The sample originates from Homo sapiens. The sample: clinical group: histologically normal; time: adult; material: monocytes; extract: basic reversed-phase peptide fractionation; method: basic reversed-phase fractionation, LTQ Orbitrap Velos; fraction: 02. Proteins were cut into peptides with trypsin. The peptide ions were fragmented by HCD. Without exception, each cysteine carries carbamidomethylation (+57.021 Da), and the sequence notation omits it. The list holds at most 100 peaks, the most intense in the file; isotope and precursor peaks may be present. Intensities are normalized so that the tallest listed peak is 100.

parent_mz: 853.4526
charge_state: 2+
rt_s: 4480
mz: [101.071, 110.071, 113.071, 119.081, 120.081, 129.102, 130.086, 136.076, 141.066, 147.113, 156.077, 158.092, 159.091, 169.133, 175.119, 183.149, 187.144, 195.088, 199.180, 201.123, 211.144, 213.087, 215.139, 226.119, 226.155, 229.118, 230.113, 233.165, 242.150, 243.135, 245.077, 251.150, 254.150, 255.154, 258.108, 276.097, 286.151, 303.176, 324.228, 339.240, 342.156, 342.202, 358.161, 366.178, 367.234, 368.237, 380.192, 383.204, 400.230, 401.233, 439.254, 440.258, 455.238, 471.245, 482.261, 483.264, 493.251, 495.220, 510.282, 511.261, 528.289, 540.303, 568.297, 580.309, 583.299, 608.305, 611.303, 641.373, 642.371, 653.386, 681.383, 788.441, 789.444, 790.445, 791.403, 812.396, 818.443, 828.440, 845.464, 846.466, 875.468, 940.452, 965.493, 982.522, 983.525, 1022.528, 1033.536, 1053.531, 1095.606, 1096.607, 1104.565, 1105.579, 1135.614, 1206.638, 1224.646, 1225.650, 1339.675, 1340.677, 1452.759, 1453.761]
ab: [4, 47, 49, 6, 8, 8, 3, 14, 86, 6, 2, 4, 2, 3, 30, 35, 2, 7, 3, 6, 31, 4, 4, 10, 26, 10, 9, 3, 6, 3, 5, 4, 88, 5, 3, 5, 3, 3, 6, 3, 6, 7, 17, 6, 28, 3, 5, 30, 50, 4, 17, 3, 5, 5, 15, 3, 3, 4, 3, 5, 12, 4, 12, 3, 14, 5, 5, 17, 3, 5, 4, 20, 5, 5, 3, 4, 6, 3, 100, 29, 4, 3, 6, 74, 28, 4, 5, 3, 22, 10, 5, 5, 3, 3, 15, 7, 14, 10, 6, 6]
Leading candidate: (+43.01)-PLLDELHGFLQPQR
How sure: firm, 99%
Molecular formula: C77H120N22O22
Source protein: Torsin-4A (TOR4A, Q9NXH8)
Position in protein: 274-287
Precursor neutral mass: 1704.891 Da
Residues whose order the peaks leave open: none
Assigned peaks: immonium Q = 101.07; immonium H = 110.07; a1 = 113.07; immonium F = 120.08; b1 = 141.07; y1-NH3 = 158.09; y1 = 175.12; internal HG = 195.09; internal LD-CO = 201.12; internal EL-CO = 215.14; internal QP = 226.12; a2 = 226.16; internal LD = 229.12; internal LQ = 242.15; internal EL = 243.14; internal DE = 245.08; internal LH = 251.15; b2 = 254.15; b2 isotope = 255.15; y2-NH3 = 286.15; y2 = 303.18; a3 = 339.24; internal HGF = 342.16; internal LLD = 342.20; internal LDE = 358.16; b3 = 367.23; b3 isotope = 368.24; internal ELH = 380.19; y3-NH3 = 383.20; y3 = 400.23; y3 isotope = 401.23; internal LHGF = 455.24; internal LLDE = 471.25; b4 = 482.26; b4 isotope = 483.26; internal DELH = 495.22; y4-H2O = 510.28; y4-NH3 = 511.26; y4 = 528.29; b5 = 611.30; y5 = 641.37; y5 isotope = 642.37; y6 = 788.44; y6 isotope = 789.44; y6 2nd isotope = 790.45; y7-NH3 = 828.44; y7 = 845.46; y7 isotope = 846.47; y8-NH3 = 965.49; y8 = 982.52; y8 isotope = 983.53; y9 = 1095.61; y9 isotope = 1096.61; y10-H2O = 1206.64; y10 = 1224.65; y10 isotope = 1225.65; y11 = 1339.68; y11 isotope = 1340.68; y12 = 1452.76; y12 isotope = 1453.76